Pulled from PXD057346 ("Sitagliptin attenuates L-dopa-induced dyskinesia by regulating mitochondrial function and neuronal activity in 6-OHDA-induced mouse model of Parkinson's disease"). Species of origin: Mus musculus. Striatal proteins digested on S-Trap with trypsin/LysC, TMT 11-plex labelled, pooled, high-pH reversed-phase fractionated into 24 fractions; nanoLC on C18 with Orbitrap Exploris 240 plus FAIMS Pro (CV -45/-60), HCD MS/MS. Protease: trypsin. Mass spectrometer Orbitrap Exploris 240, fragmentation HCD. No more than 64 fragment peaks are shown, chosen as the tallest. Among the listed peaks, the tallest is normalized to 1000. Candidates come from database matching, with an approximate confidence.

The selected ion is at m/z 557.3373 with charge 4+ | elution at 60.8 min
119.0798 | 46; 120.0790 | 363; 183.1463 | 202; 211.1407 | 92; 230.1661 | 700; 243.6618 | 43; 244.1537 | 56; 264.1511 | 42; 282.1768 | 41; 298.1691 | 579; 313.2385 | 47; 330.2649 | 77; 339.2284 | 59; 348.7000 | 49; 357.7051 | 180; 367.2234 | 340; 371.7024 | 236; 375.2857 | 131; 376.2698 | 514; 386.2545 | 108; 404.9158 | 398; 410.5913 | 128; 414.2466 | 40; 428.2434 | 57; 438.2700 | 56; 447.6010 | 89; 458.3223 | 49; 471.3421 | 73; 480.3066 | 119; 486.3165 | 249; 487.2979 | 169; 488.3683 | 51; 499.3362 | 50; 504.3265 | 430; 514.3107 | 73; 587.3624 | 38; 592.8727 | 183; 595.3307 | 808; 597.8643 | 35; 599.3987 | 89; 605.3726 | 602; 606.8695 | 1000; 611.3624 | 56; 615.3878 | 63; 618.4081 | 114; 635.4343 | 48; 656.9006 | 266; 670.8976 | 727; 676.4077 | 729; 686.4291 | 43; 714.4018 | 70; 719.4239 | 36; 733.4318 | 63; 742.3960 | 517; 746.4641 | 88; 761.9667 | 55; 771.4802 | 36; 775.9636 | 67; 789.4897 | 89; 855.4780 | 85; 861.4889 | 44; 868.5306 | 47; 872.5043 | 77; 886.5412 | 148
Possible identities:
#1 (+229.16)-HLDFLK(+229.16)QPLATQK(+229.16) (confidence 0.99)
Explained intensity: 84%
Organism: Mus musculus
Order not fixed by the main ion series: none
Identified fragments:
606.8695 → b6 2+
595.3307 → b3
676.4077 → y4
670.8976 → b7 2+
230.1661 → tag ion
605.3726 → y3
298.1691 → b3 2+
742.3960 → b4
376.2698 → y1
504.3265 → y2
404.9158 → b6 3+
120.0790 → imm(F)
367.2234 → b1
486.3165 → y2-H2O
371.7024 → b4 2+
183.1463 → int PL-CO
487.2979 → y2-NH3
886.5412 → y6
480.3066 → b2
618.4081 → int FLK(+229.16)
211.1407 → int PL
789.4897 → y5
447.6010 → b7 3+
599.3987 → int LK(+229.16)Q
746.4641 → int FLK(+229.16)Q
855.4780 → b5
471.3421 → int LK(+229.16)
714.4018 → a4
775.9636 → b9 2+
733.4318 → int DFLK(+229.16)
339.2284 → a1
428.2434 → b5 2+
244.1537 → y2-NH3 2+
868.5306 → y6-H2O
686.4291 → y8 2+
282.1768 → int PLA
587.3624 → y3-H2O
771.4802 → y5-H2O
719.4239 → b8 2+
597.8643 → b6-H2O 2+